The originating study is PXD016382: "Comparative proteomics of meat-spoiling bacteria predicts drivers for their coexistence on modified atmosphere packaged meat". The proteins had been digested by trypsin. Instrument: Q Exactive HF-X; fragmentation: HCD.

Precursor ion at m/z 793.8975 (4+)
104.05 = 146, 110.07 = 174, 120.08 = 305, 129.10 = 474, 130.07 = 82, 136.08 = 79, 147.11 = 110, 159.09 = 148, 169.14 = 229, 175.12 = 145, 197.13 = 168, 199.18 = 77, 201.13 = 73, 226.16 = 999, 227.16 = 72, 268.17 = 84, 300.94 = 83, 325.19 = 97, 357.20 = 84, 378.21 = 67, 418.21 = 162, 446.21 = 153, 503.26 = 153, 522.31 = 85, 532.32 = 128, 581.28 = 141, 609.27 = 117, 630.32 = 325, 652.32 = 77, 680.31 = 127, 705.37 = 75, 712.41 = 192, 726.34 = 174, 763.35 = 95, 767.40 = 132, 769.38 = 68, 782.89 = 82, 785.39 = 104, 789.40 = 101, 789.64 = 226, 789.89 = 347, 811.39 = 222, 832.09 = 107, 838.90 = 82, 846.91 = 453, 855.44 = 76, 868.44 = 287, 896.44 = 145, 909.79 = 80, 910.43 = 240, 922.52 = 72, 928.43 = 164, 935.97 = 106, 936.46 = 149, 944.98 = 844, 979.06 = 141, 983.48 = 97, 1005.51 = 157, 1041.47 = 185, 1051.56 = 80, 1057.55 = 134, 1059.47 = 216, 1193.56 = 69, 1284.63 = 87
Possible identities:
1) KN[-17.0265]GYYATFMPKPVAGINGSGMHTNMSLFR | 70%
Measured neutral mass: 3171.561 Da
Interpreted peaks: 175.12 (y1); 522.31 (y4); 767.40 (y6); 868.44 (y7); 1005.51 (y8); 503.26 (y8^2+); 726.34 (y13^2+); 782.89 (y14^2+); 811.39 (y15^2+); 846.91 (y16^2+); 896.44 (y17^2+); 944.98 (y18^2+); 630.32 (y18^3+); 1057.55 (y20^2+); 705.37 (y20^3+); 909.79 (y25^3+); 446.21 (b4); 609.27 (b5); 680.31 (b6); 928.43 (b8); 1059.47 (b9); 1284.63 (b11); 935.97 (y18-18^2+); 936.46 (y18-17^2+); 763.35 (b7-18); 1041.47 (b9-18); 418.21 (a4); 581.28 (a5); 652.32 (a6); 789.40 (p-18^4+); 789.64 (p-17^4+); 169.14 (int PV-28); 197.13 (int PV); 201.13 (int SL); 226.16 (int PK); 268.17 (int PVA); 325.19 (int PVAG); 357.20 (int MPK); 104.05 (imm(M)); 110.07 (imm(H)); 120.08 (imm(F)); 136.08 (imm(Y)); 789.89 (p-17^4+ iso1)